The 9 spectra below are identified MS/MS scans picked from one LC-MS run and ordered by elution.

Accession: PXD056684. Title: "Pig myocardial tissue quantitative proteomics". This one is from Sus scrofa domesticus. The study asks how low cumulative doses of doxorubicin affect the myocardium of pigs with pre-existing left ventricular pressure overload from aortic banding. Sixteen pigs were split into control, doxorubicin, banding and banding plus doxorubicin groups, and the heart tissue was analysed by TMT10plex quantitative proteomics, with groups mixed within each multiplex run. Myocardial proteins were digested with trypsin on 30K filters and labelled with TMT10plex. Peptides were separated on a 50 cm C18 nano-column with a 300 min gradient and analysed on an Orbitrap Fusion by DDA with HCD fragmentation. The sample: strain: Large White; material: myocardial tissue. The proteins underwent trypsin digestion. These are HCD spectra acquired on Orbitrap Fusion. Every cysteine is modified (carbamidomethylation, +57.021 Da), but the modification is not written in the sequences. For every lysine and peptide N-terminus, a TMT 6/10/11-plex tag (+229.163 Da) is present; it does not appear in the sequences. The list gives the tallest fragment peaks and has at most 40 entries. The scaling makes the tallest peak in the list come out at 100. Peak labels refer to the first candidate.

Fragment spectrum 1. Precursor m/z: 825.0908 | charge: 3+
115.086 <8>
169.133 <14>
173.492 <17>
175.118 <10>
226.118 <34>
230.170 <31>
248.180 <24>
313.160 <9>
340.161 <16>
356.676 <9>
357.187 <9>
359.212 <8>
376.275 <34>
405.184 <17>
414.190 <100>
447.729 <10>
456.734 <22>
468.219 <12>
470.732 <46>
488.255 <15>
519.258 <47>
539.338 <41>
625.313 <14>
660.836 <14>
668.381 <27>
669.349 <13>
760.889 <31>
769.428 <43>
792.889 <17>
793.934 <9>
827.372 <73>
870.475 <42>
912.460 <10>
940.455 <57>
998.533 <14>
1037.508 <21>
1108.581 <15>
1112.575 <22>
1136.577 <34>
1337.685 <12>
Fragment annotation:
y1 +K	376.275
y2 +Y	539.338
y3 +E	668.381
y4 +T	769.428
y5 +T	870.475
y6 +Q	998.533
y7 +N	1112.575
y9 +PQ	1337.685
y9 2+	669.349
b1 +E	359.212
b2 +E	488.255
b3 +H	625.313
b3 2+	313.160
b4 2+ +S	356.676
b5 +D	827.372
b5 2+	414.190
b6 +L	940.455
b6 2+	470.732
b7 +P	1037.508
b7 2+	519.258
b8 +V	1136.577
y9-NH3 2+	660.836
b5-H2O 2+	405.184
a6	912.460
a8	1108.581
internal-PQ	226.118
internal-PQN	340.161
internal-PQNQ	468.219
tag ion	230.170
Candidate: EEHSDLPVPQNQTTEYK - 0.99

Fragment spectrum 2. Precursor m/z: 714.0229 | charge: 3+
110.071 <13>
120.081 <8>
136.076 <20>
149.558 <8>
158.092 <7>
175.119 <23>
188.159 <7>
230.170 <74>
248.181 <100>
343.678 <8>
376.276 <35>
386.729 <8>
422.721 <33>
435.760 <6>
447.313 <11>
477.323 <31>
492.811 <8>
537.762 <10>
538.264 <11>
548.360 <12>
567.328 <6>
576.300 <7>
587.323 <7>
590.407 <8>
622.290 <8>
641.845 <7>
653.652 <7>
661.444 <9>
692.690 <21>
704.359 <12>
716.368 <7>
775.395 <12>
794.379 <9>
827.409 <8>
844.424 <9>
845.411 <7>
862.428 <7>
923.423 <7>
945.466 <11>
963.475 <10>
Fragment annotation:
y1 +R	175.119
y6	794.379
y7 +E	923.423
b5 2+	422.721
y1-NH3	158.092
b5-NH3	827.409
p-CH4SO 3+	692.690
immonium F	120.081
tag ion	230.170
Candidate: DRVEDLM[+15.9949]LEQESQFR - 0.90

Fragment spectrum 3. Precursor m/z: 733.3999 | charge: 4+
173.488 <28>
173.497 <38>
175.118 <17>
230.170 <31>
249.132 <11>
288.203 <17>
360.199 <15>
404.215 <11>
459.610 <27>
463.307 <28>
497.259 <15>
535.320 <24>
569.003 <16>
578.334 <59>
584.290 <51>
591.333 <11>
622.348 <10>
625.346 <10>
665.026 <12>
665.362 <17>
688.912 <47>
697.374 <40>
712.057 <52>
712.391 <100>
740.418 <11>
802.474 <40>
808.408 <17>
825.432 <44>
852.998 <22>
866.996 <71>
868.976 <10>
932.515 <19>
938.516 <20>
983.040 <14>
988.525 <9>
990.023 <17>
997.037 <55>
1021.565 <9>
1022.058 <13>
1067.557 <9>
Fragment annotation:
y1 +R	175.118
y3 +AN	360.199
y4 +H	497.259
y4 2+	249.132
y5 +S	584.290
y6 +L	697.374
y7 +Q	825.432
y8 +I	938.516
y9 +E	1067.557
b6 2+	688.912
b6 3+	459.610
b8 2+ +LN	802.474
b8 3+	535.320
b9 2+ +E	866.996
b9 3+	578.334
b10 2+ +M	932.515
b11 2+ +E	997.037
b11 3+	665.026
y7-NH3	808.408
y7-H2O 2+	404.215
b11-NH3 2+	988.525
tag ion	230.170
b11 3+ isotope	665.362
Candidate: KKMEGDLNEMEIQLSHANR - 0.99

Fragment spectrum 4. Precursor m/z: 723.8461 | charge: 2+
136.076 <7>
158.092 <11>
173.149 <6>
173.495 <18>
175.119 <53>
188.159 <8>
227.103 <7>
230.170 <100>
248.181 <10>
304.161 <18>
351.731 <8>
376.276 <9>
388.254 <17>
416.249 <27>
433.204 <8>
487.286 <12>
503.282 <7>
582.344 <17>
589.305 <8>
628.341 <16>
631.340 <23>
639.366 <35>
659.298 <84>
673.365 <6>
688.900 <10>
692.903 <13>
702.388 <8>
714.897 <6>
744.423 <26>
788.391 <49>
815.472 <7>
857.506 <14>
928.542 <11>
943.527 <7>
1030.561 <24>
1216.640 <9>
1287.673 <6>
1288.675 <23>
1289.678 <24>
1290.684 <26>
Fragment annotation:
y1 +R	175.119
y2 +E	304.161
y3 +E	433.204
y5 +PE	659.298
b1 +W	416.249
b2 +A	487.286
b3 +W	673.365
b4 +D	788.391
y1-NH3	158.092
a1	388.254
tag ion	230.170
Candidate: WAWDPEEER - 0.99
Probably mixed in: WSQLLANSAAR, charge 2, m/z 723.41; its peaks: b2 503.282, y6 589.305, b3 631.340, y7 702.388, b4 744.423, y8 815.472, b5 857.506, b6 928.542, y9 943.527, y10 1030.561

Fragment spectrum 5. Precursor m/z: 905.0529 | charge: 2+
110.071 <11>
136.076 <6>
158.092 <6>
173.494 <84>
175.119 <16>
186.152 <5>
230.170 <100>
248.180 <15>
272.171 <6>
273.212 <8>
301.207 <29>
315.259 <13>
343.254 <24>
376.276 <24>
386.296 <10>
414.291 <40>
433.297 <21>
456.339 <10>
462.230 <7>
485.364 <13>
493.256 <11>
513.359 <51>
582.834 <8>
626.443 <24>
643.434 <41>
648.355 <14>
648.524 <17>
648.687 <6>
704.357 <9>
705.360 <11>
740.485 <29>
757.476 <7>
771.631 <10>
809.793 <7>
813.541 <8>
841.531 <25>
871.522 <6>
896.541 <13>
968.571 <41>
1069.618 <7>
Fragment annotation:
y1 +K	376.276
y2 +G	433.297
y4 +PL	643.434
y5 +N	757.476
y6 +N	871.522
y7 +P	968.571
y8 +T	1069.618
b1 +A	301.207
b2 +L	414.291
b3 +V	513.359
b4 +L	626.443
b5 +N	740.485
b6 +T	841.531
a1	273.212
a2	386.296
a3	485.364
a6	813.541
p-NH3 2+	896.541
tag ion	230.170
Candidate: ALVLNTPNNPLGK - 0.99

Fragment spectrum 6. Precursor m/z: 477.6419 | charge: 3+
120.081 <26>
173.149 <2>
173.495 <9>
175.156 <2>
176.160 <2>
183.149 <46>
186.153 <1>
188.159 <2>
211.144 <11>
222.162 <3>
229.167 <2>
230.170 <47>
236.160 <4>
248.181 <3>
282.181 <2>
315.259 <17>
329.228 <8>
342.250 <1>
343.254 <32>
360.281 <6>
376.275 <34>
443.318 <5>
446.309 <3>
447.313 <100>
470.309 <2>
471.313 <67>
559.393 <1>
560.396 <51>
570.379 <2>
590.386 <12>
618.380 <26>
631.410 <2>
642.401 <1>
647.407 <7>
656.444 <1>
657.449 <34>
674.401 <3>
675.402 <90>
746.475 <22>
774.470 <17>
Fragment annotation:
y1 +K	376.275
y2 +A	447.313
y3 +L	560.396
y4 +P	657.449
y4 2+	329.228
b1 +I	343.254
b2 +Q	471.313
b3 +F	618.380
b4 +G	675.402
b5 +V	774.470
a1	315.259
a2	443.318
a3	590.386
a4	647.407
a5	746.475
internal-PL-CO	183.149
internal-PL	211.144
internal-PLA	282.181
immonium F	120.081
tag ion	230.170
Candidate: IQFGVPLAK - 0.99

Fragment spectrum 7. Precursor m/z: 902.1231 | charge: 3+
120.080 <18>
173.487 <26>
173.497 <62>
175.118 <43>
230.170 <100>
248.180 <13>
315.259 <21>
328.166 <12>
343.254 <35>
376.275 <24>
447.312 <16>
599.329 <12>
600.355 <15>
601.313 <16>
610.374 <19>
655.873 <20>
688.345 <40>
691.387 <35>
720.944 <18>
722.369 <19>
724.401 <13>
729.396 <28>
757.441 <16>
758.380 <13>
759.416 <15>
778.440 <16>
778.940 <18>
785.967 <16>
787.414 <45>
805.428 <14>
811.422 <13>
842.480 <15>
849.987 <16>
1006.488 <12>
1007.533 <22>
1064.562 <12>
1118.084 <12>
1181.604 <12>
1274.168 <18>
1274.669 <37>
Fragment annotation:
y1 +K	376.275
y2 +A	447.312
y3 +Y	610.374
y4 +F	757.441
y10 2+	722.369
b4	601.313
b5 +S	688.345
b6 +V	787.414
a6	759.416
immonium F	120.080
tag ion	230.170
Candidate: NAGESVPFTEPPESFEFYAK - 0.90
Probably mixed in: LQEEIQLKEEAENNLAAFR, charge 3, m/z 901.82; its peaks: y1 175.118, b3 600.355, y6 691.387, b4 729.396, y7 805.428, b5 842.480

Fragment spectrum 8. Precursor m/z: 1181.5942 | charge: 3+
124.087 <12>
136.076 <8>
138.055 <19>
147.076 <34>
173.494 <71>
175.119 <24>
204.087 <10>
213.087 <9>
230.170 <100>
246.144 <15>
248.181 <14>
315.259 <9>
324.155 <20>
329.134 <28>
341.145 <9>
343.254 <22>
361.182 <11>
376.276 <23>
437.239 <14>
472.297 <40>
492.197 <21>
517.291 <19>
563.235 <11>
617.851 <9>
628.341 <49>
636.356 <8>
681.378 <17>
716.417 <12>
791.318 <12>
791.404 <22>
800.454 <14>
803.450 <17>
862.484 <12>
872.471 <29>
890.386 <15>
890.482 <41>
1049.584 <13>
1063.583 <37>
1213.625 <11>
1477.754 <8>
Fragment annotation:
y1 +Q	147.076
y2 +V	246.144
b1 +I	343.254
b2 +E	472.297
b4 +PF	716.417
b5 +S	803.450
b6 +S	890.482
b9 +PPE	1213.625
b15 2+	1063.583
b6-H2O	872.471
a1	315.259
a6	862.484
internal-PPE	324.155
internal-PQD	341.145
internal-PPEL	437.239
internal-PDVMK	800.454
tag ion	230.170
Candidate: IEPFSSPPELPDVMKPQDSGSSANEQAVQ - 0.90

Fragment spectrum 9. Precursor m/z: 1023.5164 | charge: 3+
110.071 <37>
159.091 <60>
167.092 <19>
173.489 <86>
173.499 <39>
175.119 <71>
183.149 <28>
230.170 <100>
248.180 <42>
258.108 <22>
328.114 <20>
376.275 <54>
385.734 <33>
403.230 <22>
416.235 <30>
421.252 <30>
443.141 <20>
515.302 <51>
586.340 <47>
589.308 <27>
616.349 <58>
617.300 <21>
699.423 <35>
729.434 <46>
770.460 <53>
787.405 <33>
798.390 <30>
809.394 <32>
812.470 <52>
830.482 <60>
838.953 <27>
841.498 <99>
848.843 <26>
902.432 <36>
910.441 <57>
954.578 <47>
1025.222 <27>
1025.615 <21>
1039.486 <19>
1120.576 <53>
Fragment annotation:
y1 +R	175.119
y5	617.300
y7 +AV	787.405
y8 +D	902.432
y9 +H	1039.486
b3 +VEQ	586.340
b4 +I	699.423
b5 +A	770.460
b6 +A	841.498
b7 +I	954.578
b8 +A	1025.615
immonium H	110.071
tag ion	230.170
Candidate: VEQIAAIAQELNELDYHDAVNVNDR - 0.90
Probably mixed in: DAVTLTWCEPDDDGGSPITGYWVER, charge 3, m/z 1023.47; its peaks: y3 403.230, b2 416.235, b3 515.302, y4 589.308, b4 616.349, b5 729.434, y6 809.394, b6 830.482, y7 910.441, y9 1120.576